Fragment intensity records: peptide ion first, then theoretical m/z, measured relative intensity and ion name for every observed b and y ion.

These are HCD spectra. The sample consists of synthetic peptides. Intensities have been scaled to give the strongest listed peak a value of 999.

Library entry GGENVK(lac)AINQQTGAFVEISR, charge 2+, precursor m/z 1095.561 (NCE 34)
115.050 42 b2
175.119 134 y1
244.093 139 b3
262.151 219 y2
358.136 152 b4
375.235 182 y3
457.204 243 b5
504.278 230 y4
603.346 131 y5
657.320 112 b6
728.357 150 b7
750.414 185 y6
821.452 99 y7
841.441 66 b8
878.473 255 y8
979.521 373 y9
1083.543 18 b10
1107.579 304 y10
1211.601 18 b11
1235.638 309 y11
1349.681 999 y12
1462.765 491 y13
1533.802 651 y14
1733.918 271 y15

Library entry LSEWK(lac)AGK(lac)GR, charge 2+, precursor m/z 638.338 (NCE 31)
175.119 435 y1
201.123 306 b2
232.140 191 y2
330.166 360 b3
380.719 102 y6++
394.203 55 b6++
432.257 74 y3
473.759 146 y7++
489.278 452 y4
516.245 76 b4
522.772 108 b8++
560.315 999 y5
760.431 377 y6
844.420 12 b7
946.510 298 y7
1044.536 14 b8
1075.553 252 y8
1162.585 115 y9

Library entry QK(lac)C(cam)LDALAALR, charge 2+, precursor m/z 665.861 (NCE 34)
175.119 503 y1
288.203 134 y2
329.182 284 b2
359.240 194 y3
365.216 39 y7++
430.277 393 y4
543.361 273 y5
614.398 738 y6
729.425 999 y7
842.509 666 y8
1043.519 37 b9

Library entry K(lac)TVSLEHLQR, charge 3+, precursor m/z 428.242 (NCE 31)
175.119 652 y1
201.123 500 b3++
277.164 452 y4++
302.171 247 b2
303.178 292 y2
341.685 109 y5++
398.227 357 y6++
401.239 171 b3
416.262 571 y3
434.232 151 b7++
441.743 999 y7++
488.271 67 b4
491.277 812 y8++
541.801 649 y9++
553.320 574 y4
601.356 26 b5
682.363 449 y5
730.398 10 b6
795.447 161 y6
867.457 9 b7
882.479 484 y7

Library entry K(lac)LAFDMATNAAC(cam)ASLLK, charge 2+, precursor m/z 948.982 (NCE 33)
147.113 82 y1
260.197 84 y2
314.207 540 b2
373.281 53 y3
385.245 999 b3
460.313 141 y4
531.350 116 y5
532.313 46 b4
568.276 15 b10++
603.795 10 b11++
647.340 62 b5
778.380 24 b6
849.417 14 b7
1135.545 27 b10

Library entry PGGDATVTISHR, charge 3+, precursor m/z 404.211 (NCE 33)
155.081 150 b2
156.593 42 y2++
175.119 678 y1
200.109 41 y3++
212.103 122 b3
307.174 35 y5++
312.178 124 y2
327.130 565 b4
398.167 177 b5
399.210 901 y3
499.215 181 b6
512.294 501 y4
598.283 25 b7
613.342 999 y5
712.410 201 y6
813.458 77 y7

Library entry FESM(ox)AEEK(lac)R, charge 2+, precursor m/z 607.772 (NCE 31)
175.119 295 y1
277.118 738 b2
317.164 1 y4++
352.682 1 y5++
364.150 189 b3
375.235 359 y2
426.200 61 y6++
469.716 149 y7++
504.278 352 y3
511.186 46 b4
534.237 14 y8++
582.223 30 b5
633.320 514 y4
704.357 999 y5
851.393 189 y6
938.425 722 y7
1067.467 104 y8

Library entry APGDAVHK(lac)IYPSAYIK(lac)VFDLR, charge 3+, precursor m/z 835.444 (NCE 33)
169.097 85 b2
175.119 298 y1
226.119 59 b3
288.203 999 y2
341.146 60 b4
403.230 84 y3
424.717 294 b8++
425.245 30 y6++
481.259 99 b9++
511.251 31 b6
550.298 273 y4
562.790 82 b10++
648.310 132 b7
649.367 532 y5
654.833 45 b12++
690.351 46 b13++
690.880 49 y11++
771.883 49 b14++
848.426 348 b8
849.483 799 y6
961.510 453 b9
962.567 359 y7
1124.573 510 b10
1125.630 379 y8
1196.667 216 y9
1283.699 203 y10
1308.658 44 b12
1379.695 76 b13
1380.752 508 y11
1542.759 51 b14
1543.816 107 y12
1655.843 44 b15

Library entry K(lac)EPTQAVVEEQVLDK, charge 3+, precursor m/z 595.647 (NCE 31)
147.113 999 y1
262.140 158 y2
328.666 224 b5++
330.166 334 b2
364.185 176 b6++
375.224 158 y3
413.719 101 b7++
427.219 44 b3
474.292 193 y4
565.309 117 y10++
592.296 135 b10++
602.351 117 y5
656.325 318 b5
705.859 69 b12++
727.362 507 b6
731.393 274 y6
762.401 190 b13++
826.430 225 b7
860.436 355 y7
959.504 161 y8
1058.573 92 y9